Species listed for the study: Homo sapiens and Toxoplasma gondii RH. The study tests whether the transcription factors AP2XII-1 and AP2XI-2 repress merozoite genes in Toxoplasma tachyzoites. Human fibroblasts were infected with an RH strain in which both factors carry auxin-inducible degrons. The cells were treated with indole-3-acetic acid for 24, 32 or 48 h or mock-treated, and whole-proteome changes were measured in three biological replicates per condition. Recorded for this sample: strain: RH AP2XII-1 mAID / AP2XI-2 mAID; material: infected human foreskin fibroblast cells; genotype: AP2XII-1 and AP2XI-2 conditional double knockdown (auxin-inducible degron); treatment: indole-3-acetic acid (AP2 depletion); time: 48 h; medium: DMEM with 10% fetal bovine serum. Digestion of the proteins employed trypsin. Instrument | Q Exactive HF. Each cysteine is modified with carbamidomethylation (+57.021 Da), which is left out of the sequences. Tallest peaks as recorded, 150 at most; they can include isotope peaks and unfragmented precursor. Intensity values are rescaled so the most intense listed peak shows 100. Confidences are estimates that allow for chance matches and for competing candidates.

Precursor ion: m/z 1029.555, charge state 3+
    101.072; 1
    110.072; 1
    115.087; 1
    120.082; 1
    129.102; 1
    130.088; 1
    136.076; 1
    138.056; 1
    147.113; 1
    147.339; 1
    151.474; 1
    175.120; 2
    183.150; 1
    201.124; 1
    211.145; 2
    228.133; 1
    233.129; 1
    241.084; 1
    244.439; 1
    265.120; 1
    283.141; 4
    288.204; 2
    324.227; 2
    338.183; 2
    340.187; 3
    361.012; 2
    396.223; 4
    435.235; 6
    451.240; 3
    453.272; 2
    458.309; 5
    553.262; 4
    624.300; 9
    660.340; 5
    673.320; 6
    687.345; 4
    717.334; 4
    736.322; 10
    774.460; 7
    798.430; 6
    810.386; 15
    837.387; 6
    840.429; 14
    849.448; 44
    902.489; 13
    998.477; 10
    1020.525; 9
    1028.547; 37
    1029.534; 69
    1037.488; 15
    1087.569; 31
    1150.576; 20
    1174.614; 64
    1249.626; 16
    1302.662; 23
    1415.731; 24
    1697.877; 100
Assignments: 101.07 is imm. Q, 136.08 is imm. Y, 175.12 is y1, 183.15 is int. PI-CO, 201.12 is int. SL, 211.15 is int. PI, 265.12 is b2, 283.14 is int. PGQ, 324.23 is int. PIL, 340.19 is int. PEL, 396.22 is int. LPGQ, 453.27 is int. PELI, 458.31 is y4, 673.32 is b6-H2O, 798.43 is y7-NH3, 840.43 is y16-H2O++, 849.45 is y16++, 902.49 is y8, 1087.57 is y10, 1174.61 is y11, 1302.66 is y12, 1415.73 is y13, 1697.88 is y16
ID: TYSPELIVYPILPGQLQSGQSLEDALVR
ID confidence: probable
Modifications: none | Chemical formula: C140H224N34O44 | Calculated monoisotopic mass: 3085.6336 Da | Explained intensity: 57% | Cleavages seen: 9 of 27 | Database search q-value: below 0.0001 | Protein: ATP-dependent (S)-NAD(P)H-hydrate dehydratase (BN1205_076400, B6KB56) | Organism: Toxoplasma gondii